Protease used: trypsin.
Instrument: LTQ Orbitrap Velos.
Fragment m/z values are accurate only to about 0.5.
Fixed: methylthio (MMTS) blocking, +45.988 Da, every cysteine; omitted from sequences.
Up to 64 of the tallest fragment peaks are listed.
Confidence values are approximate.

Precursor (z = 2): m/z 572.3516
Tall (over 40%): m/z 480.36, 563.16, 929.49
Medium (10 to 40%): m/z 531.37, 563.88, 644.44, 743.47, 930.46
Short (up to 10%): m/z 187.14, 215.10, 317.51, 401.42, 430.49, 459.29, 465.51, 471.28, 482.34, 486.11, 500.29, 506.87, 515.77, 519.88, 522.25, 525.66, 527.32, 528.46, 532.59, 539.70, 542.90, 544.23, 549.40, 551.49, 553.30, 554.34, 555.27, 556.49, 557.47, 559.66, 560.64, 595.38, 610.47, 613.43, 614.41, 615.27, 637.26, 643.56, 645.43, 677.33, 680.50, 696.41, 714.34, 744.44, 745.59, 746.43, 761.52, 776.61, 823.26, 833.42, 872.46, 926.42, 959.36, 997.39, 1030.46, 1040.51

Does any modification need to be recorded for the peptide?
No reportable modification.

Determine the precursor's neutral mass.
1142.689 Da, the result of (m/z minus 1.00728) times 2.

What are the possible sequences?
#1 LTGEVLTIVAK | 99%

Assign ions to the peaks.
{"precursor-H2O++": 563.16, "y9+": 929.49, "y6+": 644.44, "y7+": 743.47, "y5+": 531.37, "y9+ iso1": 930.46, "b5+": 500.29, "b2+": 215.10, "b6+": 613.43, "y10++": 515.77, "y6+ iso1": 645.43, "y8+": 872.46, "y7+ iso1": 744.44, "a2+": 187.14, "b7+": 714.34, "b6-H2O+": 595.38, "b5-H2O+": 482.34, "b7-H2O+": 696.41, "b6+ iso1": 614.41}

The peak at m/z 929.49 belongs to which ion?
The identity of the m/z 929.49 peak is y9+: the last 9 residues (GEVLTIVAK), charge 1+.